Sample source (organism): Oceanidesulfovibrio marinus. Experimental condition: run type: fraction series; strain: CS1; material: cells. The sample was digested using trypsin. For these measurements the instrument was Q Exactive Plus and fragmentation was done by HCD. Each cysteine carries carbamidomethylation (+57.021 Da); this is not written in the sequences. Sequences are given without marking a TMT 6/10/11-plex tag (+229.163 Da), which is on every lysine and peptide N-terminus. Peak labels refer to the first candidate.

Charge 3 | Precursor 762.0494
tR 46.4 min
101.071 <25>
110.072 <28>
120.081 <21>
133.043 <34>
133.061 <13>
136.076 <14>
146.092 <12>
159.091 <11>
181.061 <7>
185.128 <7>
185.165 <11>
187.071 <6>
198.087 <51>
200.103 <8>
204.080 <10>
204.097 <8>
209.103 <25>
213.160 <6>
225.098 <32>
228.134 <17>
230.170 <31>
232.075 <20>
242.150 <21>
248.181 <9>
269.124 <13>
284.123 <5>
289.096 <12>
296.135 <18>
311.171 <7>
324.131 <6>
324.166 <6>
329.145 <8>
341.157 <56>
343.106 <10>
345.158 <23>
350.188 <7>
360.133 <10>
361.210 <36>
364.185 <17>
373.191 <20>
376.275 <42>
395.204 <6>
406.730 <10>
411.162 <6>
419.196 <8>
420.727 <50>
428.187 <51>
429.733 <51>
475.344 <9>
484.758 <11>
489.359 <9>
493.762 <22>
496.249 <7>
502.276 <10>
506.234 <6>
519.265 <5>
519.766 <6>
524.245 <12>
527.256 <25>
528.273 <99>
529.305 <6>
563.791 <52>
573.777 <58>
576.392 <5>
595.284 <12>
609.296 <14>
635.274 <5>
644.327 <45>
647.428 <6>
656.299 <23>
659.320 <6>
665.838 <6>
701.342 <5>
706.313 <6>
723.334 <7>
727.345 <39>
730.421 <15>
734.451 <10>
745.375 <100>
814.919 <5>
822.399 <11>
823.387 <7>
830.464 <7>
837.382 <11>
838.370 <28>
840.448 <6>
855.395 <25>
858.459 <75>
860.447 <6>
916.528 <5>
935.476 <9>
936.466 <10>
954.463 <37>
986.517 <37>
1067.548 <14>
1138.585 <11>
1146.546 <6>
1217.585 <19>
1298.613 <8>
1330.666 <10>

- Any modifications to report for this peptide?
  Modifications to report: none.

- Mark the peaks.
  133.061 (y1); 204.097 (y2); 341.157 (y3); 428.187 (y4); 527.256 (y5); 656.299 (y6); 855.395 (y8); 954.463 (y9); 1067.548 (y10); 1138.585 (y11); 1298.613 (y12); 361.210 (b1); 529.305 (b3); 644.327 (b4); 745.375 (b5); 858.459 (b6); 986.517 (b7); 1146.546 (b8); 1217.585 (b9); 1330.666 (b10); 187.071 (y2-NH3); 324.131 (y3-NH3); 411.162 (y4-NH3); 837.382 (y8-H2O); 838.370 (y8-NH3); 419.196 (y8-H2O++); 840.448 (b6-H2O); 830.464 (a6); 284.123 (int(PAD)); 296.135 (int(SHA)); 324.166 (int(VSH)); 329.145 (int(QAE)); 345.158 (int(CAL)); 360.133 (int(QCA)); 395.204 (int(VSHA)); 101.071 (Imm-Q); 110.072 (Imm-H); 133.043 (Imm-C(cam)); 230.170 (whole tag)

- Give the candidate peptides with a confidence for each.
  MPADTLQCALVQAEVSHAN
Probability correct: 99%
Other candidates: none

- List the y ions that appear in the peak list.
  y1, y2, y3, y4, y5, y6, y8, y9, y10, y11 and y12.

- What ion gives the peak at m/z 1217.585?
  Peak m/z 1217.585 -> b9: the first 9 residues (MPADTLQCA), charge 1+.

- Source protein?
  2Fe-2S iron-sulfur cluster binding domain-containing protein (E8L03_11880, A0ABX6NH41), residues 203 to 221; number of other genes with the same peptide: 1.

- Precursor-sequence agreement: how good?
  The theoretical m/z is 762.0470, which gives an error of +3.2 ppm.